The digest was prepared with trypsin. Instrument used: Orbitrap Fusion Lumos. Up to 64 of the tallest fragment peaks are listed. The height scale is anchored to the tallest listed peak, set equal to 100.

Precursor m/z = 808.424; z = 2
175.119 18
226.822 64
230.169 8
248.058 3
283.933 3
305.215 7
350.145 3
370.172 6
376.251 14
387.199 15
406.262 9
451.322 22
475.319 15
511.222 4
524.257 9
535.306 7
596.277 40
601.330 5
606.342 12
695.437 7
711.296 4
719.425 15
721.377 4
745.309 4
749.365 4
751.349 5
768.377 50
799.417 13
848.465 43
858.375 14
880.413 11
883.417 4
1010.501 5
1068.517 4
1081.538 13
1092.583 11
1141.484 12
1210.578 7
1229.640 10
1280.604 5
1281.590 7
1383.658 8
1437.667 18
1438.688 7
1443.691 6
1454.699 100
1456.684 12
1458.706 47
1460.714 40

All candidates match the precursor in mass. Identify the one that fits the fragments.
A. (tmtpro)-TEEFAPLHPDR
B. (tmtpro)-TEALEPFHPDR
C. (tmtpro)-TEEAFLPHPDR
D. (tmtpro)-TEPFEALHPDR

Option B, (tmtpro)-TEALEPFHPDR. In terms of matched b and y ions, the counts are 10 for A, 14 for B, 10 for C and 10 for D.

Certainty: 0.99
Peaks accounted for:
  175.119 y1
  305.215 whole tag
  350.145 internal-HPD
  370.172 y3-NH3
  387.199 y3
  406.262 b1
  524.257 y4
  535.306 b2
  606.342 b3
  719.425 b4
  751.349 y6-NH3
  768.377 y6
  799.417 precursor-H2O++
  848.465 b5
  1010.501 y8
  1081.538 y9
  1092.583 b7
  1210.578 y10
  1229.640 b8